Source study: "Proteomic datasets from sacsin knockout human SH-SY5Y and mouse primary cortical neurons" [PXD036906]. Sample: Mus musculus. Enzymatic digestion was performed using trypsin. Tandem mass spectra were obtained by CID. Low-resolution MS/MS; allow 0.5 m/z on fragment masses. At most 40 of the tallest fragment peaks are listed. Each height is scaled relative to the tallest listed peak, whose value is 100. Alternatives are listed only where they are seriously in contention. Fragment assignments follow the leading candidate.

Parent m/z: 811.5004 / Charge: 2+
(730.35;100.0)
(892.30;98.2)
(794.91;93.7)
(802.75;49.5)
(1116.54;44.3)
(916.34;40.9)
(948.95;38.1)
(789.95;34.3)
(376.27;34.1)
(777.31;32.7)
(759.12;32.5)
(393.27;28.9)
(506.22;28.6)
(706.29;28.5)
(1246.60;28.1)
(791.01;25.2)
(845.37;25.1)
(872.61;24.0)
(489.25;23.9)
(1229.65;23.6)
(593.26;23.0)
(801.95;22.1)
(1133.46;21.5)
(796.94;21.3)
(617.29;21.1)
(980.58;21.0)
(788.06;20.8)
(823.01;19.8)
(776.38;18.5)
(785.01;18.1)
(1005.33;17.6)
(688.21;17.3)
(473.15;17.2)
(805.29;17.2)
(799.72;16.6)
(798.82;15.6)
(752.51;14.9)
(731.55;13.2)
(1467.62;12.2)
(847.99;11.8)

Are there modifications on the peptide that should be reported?
Yes, the peptide carries a TMT 6/10/11-plex tag on the N-terminus and a TMT 6/10/11-plex tag on K10.

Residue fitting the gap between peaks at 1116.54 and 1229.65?
The gap is 113.11, which matches leucine or isoleucine (L/I), residue mass 113.08.

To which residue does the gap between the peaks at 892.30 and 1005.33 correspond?
Peak-to-peak difference 113.03; matches leucine or isoleucine (L/I), residue mass 113.08.

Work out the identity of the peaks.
{"376.27": "y1", "393.27": "b1", "489.25": "y2", "506.22": "b2", "593.26": "b3", "617.29": "y3", "688.21": "b4-H2O", "706.29": "b4", "730.35": "y4", "731.55": "y4 iso1", "777.31": "b5", "802.75": "precursor-H2O++", "845.37": "y5", "892.30": "b6", "916.34": "y6", "1005.33": "b7", "1116.54": "y8", "1133.46": "b8", "1229.65": "y9", "1246.60": "b9"}

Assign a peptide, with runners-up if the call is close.
  (+229.16)-YISIADIQIK(+229.16) | high, 99%

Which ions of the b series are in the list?
b1, b2, b3, b4, b5, b6, b7, b8 and b9.

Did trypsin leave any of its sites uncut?
The peptide contains none.